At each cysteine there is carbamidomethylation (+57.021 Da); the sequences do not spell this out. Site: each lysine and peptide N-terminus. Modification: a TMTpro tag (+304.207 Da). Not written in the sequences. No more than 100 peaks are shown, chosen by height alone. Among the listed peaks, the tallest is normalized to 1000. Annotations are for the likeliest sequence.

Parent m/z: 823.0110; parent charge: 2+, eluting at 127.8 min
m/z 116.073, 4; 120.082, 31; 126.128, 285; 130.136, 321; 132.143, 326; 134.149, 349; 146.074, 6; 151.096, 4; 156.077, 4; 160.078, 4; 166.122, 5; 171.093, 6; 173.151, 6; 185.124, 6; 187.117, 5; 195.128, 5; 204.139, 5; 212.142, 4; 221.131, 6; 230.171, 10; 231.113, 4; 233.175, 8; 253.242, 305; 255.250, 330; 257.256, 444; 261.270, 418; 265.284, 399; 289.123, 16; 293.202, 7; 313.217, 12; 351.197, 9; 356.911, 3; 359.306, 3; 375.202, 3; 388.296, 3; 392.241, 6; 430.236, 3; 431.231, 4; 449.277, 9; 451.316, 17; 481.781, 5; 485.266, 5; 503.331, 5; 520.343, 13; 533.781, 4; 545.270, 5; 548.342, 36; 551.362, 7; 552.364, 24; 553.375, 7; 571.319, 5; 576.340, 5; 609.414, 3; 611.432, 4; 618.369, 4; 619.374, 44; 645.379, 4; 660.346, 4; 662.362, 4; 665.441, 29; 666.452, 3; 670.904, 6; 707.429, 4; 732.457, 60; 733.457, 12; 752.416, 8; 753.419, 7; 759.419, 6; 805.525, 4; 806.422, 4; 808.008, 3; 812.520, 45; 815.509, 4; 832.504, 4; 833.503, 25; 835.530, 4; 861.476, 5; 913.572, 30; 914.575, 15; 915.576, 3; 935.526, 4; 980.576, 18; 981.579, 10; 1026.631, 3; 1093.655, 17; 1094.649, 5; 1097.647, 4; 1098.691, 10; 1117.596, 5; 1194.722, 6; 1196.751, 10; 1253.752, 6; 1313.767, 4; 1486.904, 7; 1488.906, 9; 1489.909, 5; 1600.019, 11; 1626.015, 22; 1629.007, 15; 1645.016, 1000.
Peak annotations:
1645.016 → parent
134.149 → reporter ion
132.143 → reporter ion
130.136 → reporter ion
126.128 → reporter ion
732.457 → b5
812.520 → y4
619.374 → b4
548.342 → b3
120.082 → F immonium
913.572 → y5
665.441 → y3
833.503 → b6
552.364 → y2
980.576 → b7
451.316 → y1
1093.655 → b8
914.575 → y5 isotope
520.343 → a3
733.457 → b5 isotope
981.579 → b7 isotope
1196.751 → y8
392.241 → b1
1194.722 → b9
1094.649 → b8 isotope
815.509 → b6-H2O
915.576 → y5 2nd isotope
1026.631 → y6
Match: SGVAITFLTK (strong, 90%)
PTMs: only the fixed ones | Monoisotopic mass: 1644.0107 Da | Intensity explained: 55% | Cleavages seen: 9 of 9 | Protein: Probable ATP-dependent RNA helicase DDX23 (Ddx23, G3I6K0) | Protein positions: 760-769 | Precursor neutral mass: 1644.007 Da | Order not fixed by the main ion series: none

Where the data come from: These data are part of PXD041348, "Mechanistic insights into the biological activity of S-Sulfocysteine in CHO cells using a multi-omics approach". Organism(s): Cricetulus griseus. Enzymatic digestion was performed using trypsin. Acquired on timsTOF Pro.